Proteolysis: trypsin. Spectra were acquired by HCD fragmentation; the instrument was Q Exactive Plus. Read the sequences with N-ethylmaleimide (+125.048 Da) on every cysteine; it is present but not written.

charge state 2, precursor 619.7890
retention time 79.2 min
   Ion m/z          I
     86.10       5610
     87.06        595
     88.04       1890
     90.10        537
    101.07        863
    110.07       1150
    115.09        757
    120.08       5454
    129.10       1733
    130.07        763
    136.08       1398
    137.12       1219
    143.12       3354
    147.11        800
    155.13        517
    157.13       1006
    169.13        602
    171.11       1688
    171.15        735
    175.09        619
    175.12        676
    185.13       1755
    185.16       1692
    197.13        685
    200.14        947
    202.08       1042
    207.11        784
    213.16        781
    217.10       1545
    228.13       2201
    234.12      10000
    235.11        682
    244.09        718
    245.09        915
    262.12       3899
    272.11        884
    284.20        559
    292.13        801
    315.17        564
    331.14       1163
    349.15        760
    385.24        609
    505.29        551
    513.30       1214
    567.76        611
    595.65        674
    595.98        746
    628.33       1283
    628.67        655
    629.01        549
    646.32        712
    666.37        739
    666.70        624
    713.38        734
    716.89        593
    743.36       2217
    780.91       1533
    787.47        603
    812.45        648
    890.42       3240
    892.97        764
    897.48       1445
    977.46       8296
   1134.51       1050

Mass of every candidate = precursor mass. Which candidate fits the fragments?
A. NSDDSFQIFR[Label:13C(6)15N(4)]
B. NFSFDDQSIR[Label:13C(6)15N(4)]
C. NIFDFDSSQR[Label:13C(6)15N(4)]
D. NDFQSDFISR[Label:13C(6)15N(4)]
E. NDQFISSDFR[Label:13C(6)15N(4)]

B = NFSFDDQSIR[Label:13C(6)15N(4)]. The b and y ions that match come to 2 for A, 9 for B, 2 for C, 2 for D and 1 for E.

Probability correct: 0.99
Peak assignments: y1+ +R[Label:13C(6)15N(4)] at 185.13; y3+ +SI at 385.24; y4+ +Q at 513.30; y5+ +D at 628.33; y6+ +D at 743.36; y7+ +F at 890.42; y8+ +S at 977.46; b2+ +NF at 262.12; b3+ +S at 349.15; b2-NH3+ at 245.09; b3-H2O+ at 331.14; a1+ at 87.06; a2+ at 234.12; FS-CO internal at 207.11; FS-H2O internal at 217.10; FS internal at 235.11; DQ internal at 244.09; Imm-L/I at 86.10; Imm-D at 88.04; Imm-Q at 101.07; Imm-F at 120.08